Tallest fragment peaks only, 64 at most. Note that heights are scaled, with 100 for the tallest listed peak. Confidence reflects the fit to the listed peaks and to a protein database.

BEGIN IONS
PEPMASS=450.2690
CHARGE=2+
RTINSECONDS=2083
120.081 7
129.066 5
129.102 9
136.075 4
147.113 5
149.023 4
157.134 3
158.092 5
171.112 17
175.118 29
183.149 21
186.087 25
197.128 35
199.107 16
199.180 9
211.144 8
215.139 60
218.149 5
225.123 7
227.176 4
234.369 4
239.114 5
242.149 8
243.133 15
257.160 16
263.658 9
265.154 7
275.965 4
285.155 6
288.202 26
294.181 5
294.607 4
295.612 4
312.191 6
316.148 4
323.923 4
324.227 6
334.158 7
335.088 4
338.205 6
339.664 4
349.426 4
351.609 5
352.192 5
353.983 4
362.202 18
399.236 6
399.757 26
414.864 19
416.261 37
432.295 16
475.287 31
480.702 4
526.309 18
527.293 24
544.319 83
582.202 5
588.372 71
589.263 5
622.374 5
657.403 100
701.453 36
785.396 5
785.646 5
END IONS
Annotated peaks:
158.092 → y1-NH3
175.118 → y1
199.180 → internal II-CO
215.139 → a2
225.123 → b2-H2O
227.176 → internal II
242.149 → internal IQ
243.133 → b2
288.202 → y2
338.205 → b3-H2O
399.236 → y3-NH3
416.261 → y3
526.309 → y4-H2O
527.293 → y4-NH3
544.319 → y4
657.403 → y5
Likeliest peptide: EIIQQLR (prob. 0.70) or ELIQQIR (prob. 0.30)

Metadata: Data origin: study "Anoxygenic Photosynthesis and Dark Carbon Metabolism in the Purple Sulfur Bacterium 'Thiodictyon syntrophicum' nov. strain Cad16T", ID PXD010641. Organism of origin: Candidatus Thiodictyon syntrophicum str. Cad16. Sample conditions: strain: Cad16T; genome: GCA_002813775.1; material: cells from in situ dialysis bag culture; medium: autotrophic Pfennig's medium II; setting: Lake Cadagno chemocline, in situ. Protein digestion was performed with trypsin. Peptides were fragmented with HCD and the spectra were recorded on Q Exactive.